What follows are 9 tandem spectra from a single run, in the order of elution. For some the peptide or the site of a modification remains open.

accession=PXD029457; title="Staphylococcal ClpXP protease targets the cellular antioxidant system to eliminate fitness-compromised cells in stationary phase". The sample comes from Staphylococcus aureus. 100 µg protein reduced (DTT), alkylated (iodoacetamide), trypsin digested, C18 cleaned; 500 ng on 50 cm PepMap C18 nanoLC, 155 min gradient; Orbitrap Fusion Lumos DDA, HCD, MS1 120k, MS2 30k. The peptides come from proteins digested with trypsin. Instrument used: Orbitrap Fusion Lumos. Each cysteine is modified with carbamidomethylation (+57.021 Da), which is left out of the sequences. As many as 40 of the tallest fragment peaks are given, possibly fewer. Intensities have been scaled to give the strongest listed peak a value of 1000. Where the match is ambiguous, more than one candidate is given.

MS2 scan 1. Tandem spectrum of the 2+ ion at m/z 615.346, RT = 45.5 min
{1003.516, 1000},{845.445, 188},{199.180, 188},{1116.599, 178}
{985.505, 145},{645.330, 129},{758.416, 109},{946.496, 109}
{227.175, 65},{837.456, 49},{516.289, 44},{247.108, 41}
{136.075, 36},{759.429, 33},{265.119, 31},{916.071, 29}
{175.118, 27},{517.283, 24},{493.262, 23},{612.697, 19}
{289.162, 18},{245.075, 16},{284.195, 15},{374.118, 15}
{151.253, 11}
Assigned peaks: 175.12 = y1 +R | 289.16 = y2 +N | 516.29 = y4 +NL | 645.33 = y5 +E | 758.42 = y6 +L | 845.45 = y7 +S | 946.50 = y8 +T | 1003.52 = y9 +G | 1116.60 = y10 +L | 227.18 = b2 +IL | 284.20 = b3 +G | 985.51 = y9-H2O | 493.26 = y9-H2O++ | 199.18 = a2
Assignment: ILGTSLENLNR
Match confidence: 0.99

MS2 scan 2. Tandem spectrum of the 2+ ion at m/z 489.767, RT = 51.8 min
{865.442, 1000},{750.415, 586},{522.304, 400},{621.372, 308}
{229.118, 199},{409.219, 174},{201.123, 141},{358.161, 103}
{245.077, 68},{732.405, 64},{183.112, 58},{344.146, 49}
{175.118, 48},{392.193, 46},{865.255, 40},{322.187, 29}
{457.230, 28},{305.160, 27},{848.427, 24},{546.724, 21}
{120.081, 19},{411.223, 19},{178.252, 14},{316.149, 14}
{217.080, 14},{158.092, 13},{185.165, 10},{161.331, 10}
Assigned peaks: 175.12 = y1 +R | 322.19 = y2 +F | 409.22 = y3 +S | 522.30 = y4 +L | 621.37 = y5 +V | 750.42 = y6 +E | 865.44 = y7 +D | 229.12 = b2 +ID | 358.16 = b3 +E | 457.23 = b4 +V | 158.09 = y1-NH3 | 305.16 = y2-NH3 | 392.19 = y3-NH3 | 732.41 = y6-H2O | 201.12 = a2 | 217.08 = DE-CO internal | 245.08 = DE internal | 344.15 = DEV internal | 120.08 = immonium F
Assignment: IDEVLSFR
Match confidence: 0.99

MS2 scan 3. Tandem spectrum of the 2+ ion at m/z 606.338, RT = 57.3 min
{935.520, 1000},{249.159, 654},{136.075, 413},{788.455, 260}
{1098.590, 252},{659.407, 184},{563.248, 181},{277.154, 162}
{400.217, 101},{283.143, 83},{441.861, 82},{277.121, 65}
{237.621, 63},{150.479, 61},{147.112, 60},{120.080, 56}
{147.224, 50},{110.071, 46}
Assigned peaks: 147.11 = y1 +K | 659.41 = y6 | 788.46 = y7 +E | 935.52 = y8 +F | 1098.59 = y9 +Y | 277.15 = b2 +IY | 249.16 = a2 | 277.12 = FE internal | 400.22 = SQAI internal | 120.08 = immonium F | 136.08 = immonium Y
Assignment: IYFESQAIIK
Match confidence: 0.99

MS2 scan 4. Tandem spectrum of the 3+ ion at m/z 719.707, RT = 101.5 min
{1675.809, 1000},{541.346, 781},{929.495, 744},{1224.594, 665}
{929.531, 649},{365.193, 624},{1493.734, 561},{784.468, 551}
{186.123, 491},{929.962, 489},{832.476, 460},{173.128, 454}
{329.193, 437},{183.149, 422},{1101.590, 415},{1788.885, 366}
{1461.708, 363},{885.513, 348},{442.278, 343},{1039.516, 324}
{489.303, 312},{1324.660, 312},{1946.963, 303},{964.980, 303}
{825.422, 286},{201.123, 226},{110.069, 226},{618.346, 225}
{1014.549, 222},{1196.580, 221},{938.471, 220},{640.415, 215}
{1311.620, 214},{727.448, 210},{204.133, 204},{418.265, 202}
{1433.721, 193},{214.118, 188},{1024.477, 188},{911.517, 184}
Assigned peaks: 329.19 = y3 +PGR | 442.28 = y4 +L | 541.35 = y5 +V | 640.42 = y6 +V | 727.45 = y7 +S | 784.47 = y8 +G | 885.51 = y9 +T | 1014.55 = y10 +E | 1101.59 = y11 +S | 201.12 = b2 +TV | 173.13 = a2
Assignment: TVDGEDIVNISETGSVVLPGR
Match confidence: 0.99

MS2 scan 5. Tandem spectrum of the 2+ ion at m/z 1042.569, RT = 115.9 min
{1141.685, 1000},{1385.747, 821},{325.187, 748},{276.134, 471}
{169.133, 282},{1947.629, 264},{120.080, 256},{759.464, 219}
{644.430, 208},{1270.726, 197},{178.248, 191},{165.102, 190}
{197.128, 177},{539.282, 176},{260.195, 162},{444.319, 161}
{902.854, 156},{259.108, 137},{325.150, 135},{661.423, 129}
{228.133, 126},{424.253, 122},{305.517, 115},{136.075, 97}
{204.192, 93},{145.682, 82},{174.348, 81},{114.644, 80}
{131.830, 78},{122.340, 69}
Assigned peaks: 260.20 = y2 +LK | 444.32 = y4 +AI | 644.43 = y6 +TV | 759.46 = y7 +D | 1141.69 = y11 | 1270.73 = y12 +E | 1385.75 = y13 +D | 276.13 = b2 +FQ | 259.11 = b2-NH3 | 169.13 = PV-CO internal | 197.13 = PV internal | 228.13 = VQ internal | 325.19 = QPV internal | 424.25 = PVQV internal | 539.28 = PVQVD internal | 120.08 = immonium F
Assignment: FQPVQVDEPSVVDTVAILK
Match confidence: 0.90

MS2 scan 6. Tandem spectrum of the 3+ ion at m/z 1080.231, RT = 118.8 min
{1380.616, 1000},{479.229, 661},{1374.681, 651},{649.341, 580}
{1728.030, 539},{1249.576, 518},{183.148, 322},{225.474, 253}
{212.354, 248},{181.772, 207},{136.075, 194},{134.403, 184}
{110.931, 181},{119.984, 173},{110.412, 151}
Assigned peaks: 479.23 = y4 | 649.34 = y6 +GI | 1374.68 = y13
Assignment: VSVLQTDAAINPGNSGGALVDINGNLVGINSMK
Match confidence: 0.60
Not ruled out: none of these - 0.40

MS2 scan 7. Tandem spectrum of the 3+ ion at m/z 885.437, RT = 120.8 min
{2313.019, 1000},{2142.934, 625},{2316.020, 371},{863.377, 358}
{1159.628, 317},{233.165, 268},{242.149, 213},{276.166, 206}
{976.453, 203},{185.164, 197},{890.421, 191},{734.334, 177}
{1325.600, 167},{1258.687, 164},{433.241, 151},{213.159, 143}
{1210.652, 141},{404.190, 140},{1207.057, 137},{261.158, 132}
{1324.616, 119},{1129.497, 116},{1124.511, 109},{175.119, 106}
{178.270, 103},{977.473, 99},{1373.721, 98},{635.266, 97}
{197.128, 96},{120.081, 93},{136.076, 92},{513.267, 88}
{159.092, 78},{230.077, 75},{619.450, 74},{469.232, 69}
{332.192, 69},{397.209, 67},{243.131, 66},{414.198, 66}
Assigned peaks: 175.12 = y1 +R | 276.17 = y2 +T | 635.27 = y5 +DED | 734.33 = y6 +V | 863.38 = y7 +E | 976.45 = y8 +I | 1324.62 = y11 +SNF | 261.16 = b2 +FI | 233.17 = a2 | 120.08 = immonium F
Assignment: FIIDTLNNSAIQSNFIEVDEDTR
Match confidence: 0.90

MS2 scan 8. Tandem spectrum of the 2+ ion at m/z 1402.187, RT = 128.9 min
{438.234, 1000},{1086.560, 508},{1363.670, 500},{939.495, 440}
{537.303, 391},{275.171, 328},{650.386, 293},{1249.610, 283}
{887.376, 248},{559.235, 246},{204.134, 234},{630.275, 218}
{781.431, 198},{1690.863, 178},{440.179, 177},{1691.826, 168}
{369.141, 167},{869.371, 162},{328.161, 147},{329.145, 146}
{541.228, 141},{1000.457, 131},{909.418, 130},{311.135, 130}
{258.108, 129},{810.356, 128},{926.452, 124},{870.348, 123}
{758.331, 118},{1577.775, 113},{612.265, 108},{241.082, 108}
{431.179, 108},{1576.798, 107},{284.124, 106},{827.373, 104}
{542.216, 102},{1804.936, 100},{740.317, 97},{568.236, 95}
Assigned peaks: 204.13 = y2 +GK | 275.17 = y3 +A | 438.23 = y4 +Y | 537.30 = y5 +V | 650.39 = y6 +L | 781.43 = y7 +M | 939.50 = y9 +GT | 1086.56 = y10 +F | 1363.67 = y12 +NY | 431.18 = b4 | 559.24 = b5 +Q | 630.28 = b6 +A | 758.33 = b7 +Q | 887.38 = b8 +E | 1000.46 = b9 +L | 284.12 = b3-H2O | 541.23 = b5-H2O | 612.27 = b6-H2O | 740.32 = b7-H2O | 869.37 = b8-H2O | 870.35 = b8-NH3 | 258.11 = EQ internal | 311.14 = EQA-H2O internal | 328.16 = QAQ internal | 329.15 = EQA internal
Assignment: ATEEQAQELLNNVNYFGTMLVYAGK
Match confidence: 0.99

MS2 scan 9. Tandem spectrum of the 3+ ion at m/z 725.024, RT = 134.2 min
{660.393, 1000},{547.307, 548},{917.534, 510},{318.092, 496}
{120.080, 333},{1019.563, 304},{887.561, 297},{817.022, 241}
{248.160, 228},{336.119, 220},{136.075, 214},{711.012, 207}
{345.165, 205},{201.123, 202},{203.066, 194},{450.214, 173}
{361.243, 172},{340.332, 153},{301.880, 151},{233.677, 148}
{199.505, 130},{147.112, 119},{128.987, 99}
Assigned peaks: 147.11 = y1 +K | 248.16 = y2 +T | 361.24 = y3 +L | 547.31 = y5 +GE | 660.39 = y6 +L | 917.53 = y9 +GTV | 203.07 = b2 +SD | 318.09 = b3 +D | 201.12 = TV internal | 336.12 = DGY internal | 120.08 = immonium F | 136.08 = immonium Y
Assignment: SDDIDGYLEFTGTVLGELTK
Match confidence: 0.90